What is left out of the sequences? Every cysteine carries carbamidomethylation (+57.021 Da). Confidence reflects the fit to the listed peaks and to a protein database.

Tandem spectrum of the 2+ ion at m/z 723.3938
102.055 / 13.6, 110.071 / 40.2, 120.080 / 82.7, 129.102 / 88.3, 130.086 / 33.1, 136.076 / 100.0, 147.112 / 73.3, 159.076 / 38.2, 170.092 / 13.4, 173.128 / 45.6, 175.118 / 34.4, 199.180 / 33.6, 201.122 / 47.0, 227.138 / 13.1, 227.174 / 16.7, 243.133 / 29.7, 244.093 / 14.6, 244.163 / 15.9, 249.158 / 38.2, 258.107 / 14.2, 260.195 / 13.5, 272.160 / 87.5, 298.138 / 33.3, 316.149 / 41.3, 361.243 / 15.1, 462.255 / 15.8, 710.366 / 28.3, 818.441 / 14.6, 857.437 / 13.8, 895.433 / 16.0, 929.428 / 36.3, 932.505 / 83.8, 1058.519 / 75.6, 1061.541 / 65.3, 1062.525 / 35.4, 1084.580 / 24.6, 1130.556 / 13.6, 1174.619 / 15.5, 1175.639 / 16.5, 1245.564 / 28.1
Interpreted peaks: 147.112 y1, 260.195 y2, 361.243 y3, 932.505 y10, 1061.541 y11, 1174.619 y12, 159.076 b2, 272.160 b3, 857.437 b10, 129.102 y1-18, 130.086 y1-17, 244.163 a3, 244.093 int EGG, 102.055 E immonium
Possible peptides:
1. TGLLEGGASAEVTLK - 99%
Molecular formula: C62H108N16O23
Bond coverage: 8 of 14
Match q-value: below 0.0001

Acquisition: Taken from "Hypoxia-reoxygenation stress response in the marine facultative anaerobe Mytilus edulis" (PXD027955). Source species: Mytilus edulis. Recorded for this sample: material: digestive gland mitochondria; extract: phosphoprotein enrichment; treatment: normoxic control. Digestion was done with trypsin. The experiment used Q Exactive as its mass spectrometer.